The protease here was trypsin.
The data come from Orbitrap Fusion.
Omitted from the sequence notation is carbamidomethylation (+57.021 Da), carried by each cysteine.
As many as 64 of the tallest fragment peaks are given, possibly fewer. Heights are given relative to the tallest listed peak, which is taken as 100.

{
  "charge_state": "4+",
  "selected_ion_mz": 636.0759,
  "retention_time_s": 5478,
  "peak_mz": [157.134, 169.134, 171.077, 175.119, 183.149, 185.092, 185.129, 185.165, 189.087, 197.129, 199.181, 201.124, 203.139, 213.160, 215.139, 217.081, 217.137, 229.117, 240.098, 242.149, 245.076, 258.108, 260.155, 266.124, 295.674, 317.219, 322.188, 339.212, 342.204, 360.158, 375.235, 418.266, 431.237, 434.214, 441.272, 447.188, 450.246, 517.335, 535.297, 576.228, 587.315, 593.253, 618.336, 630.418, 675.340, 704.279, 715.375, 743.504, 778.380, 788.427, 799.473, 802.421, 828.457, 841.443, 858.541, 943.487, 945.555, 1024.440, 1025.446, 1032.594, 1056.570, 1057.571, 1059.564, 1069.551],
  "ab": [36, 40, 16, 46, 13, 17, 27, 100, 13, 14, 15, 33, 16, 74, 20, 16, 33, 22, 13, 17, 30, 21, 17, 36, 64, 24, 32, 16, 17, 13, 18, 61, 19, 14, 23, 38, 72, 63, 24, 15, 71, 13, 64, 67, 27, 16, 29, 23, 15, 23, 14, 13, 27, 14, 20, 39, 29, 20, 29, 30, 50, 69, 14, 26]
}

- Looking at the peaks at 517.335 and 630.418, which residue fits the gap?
  Peak-to-peak difference 113.083; matches leucine or isoleucine (L/I), residue mass 113.084.

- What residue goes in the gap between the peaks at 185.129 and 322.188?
  gap=137.059; residue=histidine (H); residue mass=137.059

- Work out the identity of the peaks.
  {"157.134": "a2", "185.129": "b2", "201.124": "y4-NH3^2", "317.219": "y3", "322.188": "b3", "342.204": "internal DIL", "418.266": "y4", "434.214": "internal HQPA", "447.188": "internal PSFD", "450.246": "b4", "517.335": "y5", "576.228": "internal PSFDE", "618.336": "b6", "630.418": "y6", "743.504": "y7", "802.421": "b8", "945.555": "y9", "1032.594": "y10"}

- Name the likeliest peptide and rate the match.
  AIHQPAPSFDEQSTSSDILVTGIK 0.99
Likely also present: VILDIQPDLSR, 2+, precursor 634.86. Ions: y1 175.119, b2 213.160, y3 375.235, b4 441.272, y5 587.315, y6 715.375, y7 828.457, y8 943.487, y9 1056.570